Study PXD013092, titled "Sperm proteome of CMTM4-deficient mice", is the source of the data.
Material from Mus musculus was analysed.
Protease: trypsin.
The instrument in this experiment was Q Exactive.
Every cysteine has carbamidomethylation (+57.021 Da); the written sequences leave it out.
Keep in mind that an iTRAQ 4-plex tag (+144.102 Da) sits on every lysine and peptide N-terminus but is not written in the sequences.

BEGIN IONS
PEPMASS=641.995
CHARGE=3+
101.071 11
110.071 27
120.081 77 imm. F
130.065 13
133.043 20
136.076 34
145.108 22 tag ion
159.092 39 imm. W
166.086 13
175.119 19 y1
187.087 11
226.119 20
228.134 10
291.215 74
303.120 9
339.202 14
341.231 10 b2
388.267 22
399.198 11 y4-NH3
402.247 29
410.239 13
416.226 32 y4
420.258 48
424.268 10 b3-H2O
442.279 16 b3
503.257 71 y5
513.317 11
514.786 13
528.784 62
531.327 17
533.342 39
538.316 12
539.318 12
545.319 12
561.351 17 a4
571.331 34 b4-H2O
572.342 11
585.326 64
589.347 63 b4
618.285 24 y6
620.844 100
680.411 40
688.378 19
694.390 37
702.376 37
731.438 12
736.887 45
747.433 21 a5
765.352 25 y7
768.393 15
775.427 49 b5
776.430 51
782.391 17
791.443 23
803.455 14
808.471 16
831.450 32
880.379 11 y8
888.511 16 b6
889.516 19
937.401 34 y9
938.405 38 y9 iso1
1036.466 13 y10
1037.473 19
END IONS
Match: PVTFWIVGDFDSPSGR - 0.99
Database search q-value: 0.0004